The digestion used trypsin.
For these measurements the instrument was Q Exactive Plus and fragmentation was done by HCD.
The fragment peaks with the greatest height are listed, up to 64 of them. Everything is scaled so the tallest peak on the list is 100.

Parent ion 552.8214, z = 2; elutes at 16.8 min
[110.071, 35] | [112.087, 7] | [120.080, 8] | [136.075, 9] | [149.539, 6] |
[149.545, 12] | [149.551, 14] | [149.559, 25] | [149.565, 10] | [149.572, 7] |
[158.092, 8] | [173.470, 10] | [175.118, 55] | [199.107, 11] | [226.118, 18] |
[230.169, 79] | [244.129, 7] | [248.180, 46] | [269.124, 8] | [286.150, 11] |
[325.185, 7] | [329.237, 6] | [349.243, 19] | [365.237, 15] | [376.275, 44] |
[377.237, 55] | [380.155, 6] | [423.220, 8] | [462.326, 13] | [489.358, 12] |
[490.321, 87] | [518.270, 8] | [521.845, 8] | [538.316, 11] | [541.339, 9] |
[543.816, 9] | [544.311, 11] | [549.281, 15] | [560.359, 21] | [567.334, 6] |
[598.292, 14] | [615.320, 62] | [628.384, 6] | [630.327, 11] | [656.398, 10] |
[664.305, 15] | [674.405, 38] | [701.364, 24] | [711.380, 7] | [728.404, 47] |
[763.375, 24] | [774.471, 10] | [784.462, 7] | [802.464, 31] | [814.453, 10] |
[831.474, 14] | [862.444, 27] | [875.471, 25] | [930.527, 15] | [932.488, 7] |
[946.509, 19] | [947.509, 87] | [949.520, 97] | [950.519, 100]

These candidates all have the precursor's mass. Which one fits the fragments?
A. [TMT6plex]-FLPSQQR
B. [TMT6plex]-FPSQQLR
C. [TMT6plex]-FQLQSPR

The answer is A.

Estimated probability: 0.99
Identified fragments: imm R-NH3 = 112.087, imm F = 120.080, y(1)-NH3 = 158.092, y(1) = 175.118, intact tag = 230.169, y(2)-NH3 = 286.150, a(1) = 349.243, b(1) = 377.237, a(2) = 462.326, b(2) = 490.321, y(4) = 518.270, precursor-H2O 2+ = 543.816, precursor-NH3 2+ = 544.311, y(5)-NH3 = 598.292, y(5) = 615.320, b(4)-H2O = 656.398, b(4) = 674.405, y(6)-NH3 = 711.380, y(6) = 728.404, a(5) = 774.471, b(5) = 802.464, b(6) = 930.527